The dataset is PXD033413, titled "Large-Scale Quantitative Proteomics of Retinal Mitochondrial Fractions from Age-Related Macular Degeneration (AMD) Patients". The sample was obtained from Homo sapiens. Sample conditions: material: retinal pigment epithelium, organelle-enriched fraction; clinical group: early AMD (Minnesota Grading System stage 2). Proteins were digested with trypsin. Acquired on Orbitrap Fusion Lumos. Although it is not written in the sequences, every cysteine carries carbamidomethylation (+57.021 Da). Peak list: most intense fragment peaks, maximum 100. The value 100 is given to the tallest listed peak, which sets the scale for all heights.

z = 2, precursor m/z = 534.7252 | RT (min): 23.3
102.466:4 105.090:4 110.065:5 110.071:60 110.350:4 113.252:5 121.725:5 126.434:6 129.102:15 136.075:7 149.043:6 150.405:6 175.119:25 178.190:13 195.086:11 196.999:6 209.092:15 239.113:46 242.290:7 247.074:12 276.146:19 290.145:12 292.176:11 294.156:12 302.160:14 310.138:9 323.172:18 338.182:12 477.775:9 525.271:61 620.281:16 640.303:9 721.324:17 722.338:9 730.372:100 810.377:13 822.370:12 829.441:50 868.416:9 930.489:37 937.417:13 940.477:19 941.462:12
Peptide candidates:
1. MDTTGVECR (0.90)
Elemental formula: C40H69N13O17S2; Calculated monoisotopic mass: 1067.4376 Da; Precursor error: -1.6 ppm; Matched intensity: 12%; Bonds covered: 5 of 8; Protein's organism: Homo sapiens; Residues whose order the peaks leave open: G5-C8
Fragment matches: 175.12 is y1, 620.28 is y5, 721.32 is y6, 822.37 is y7, 937.42 is y8, 247.07 is b2